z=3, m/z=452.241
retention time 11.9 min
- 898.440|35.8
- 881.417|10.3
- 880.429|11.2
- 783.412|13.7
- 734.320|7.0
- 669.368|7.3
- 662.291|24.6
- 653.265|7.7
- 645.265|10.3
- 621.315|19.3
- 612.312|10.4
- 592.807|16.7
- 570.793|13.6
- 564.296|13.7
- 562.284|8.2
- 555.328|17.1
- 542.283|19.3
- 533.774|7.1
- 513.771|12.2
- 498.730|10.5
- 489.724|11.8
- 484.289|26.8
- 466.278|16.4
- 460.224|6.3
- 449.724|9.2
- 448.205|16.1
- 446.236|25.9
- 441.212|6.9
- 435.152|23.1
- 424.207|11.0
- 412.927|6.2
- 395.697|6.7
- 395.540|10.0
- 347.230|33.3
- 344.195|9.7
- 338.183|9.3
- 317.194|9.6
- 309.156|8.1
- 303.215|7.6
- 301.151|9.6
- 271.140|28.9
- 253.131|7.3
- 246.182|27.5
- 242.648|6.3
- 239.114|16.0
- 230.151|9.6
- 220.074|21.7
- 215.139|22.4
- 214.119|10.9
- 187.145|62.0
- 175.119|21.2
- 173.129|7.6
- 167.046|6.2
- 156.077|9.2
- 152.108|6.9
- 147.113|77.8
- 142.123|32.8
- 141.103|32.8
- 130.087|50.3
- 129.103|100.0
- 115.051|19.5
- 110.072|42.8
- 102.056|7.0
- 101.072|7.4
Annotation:
| m/z | ion |
|---|---|
| 129.103 | y1-H2O |
| 147.113 | y1 |
| 187.145 | a2 |
| 130.087 | y1-NH3 |
| 110.072 | H immonium |
| 898.440 | y8 |
| 347.230 | y3 |
| 246.182 | y2 |
| 484.289 | y4 |
| 446.236 | parent-H2O³⁺ |
| 215.139 | b2 |
| 621.315 | y10²⁺ |
| 555.328 | y5 |
| 466.278 | y4-H2O |
| 239.114 | int(HT) |
| 783.412 | y7 |
| 570.793 | y9²⁺ |
| 880.429 | y8-H2O |
| 612.312 | y10-H2O²⁺ |
| 881.417 | y8-NH3 |
| 344.195 | int(TK(gg)) |
| 338.183 | int(HTV) |
| 449.724 | y8²⁺ |
| 562.284 | y9-NH3²⁺ |
| 669.368 | y6 |
| 441.212 | y8-NH3²⁺ |
| 242.648 | y4²⁺ |
Interpretation: ITK(gg)DNNAHTVK
How sure: high, 99%
Modified residues: a diglycine remnant of ubiquitin on K3; Formula: C56H95N19O20; Monoisotopic mass: 1353.7001 Da; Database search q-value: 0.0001; Protein: Exportin-6 (XPO6, Q96QU8); Position in protein: 347-357; Species: Homo sapiens; Measured neutral mass: 1353.701 Da

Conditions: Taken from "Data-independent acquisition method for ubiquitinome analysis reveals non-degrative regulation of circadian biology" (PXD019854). Organism of origin: Homo sapiens. Lysis in SDC buffer, reduction/alkylation, trypsin/LysC digestion; basic reversed-phase fractionation into 96 fractions concatenated into pools; K-ε-GG antibody diGly enrichment; nanoLC (50 cm C18) on Q Exactive HF-X, DDA Top12 HCD for library. The sample: strain: U2OS; material: cells; treatment: MG132 (proteasome inhibitor); dose: 10 µM; time: 4 h; medium: DMEM with 10% fetal bovine serum; extract: diGly (K-ε-GG) antibody enrichment; fraction: pool P1. Cleavage enzyme: trypsin. Fragmented using HCD.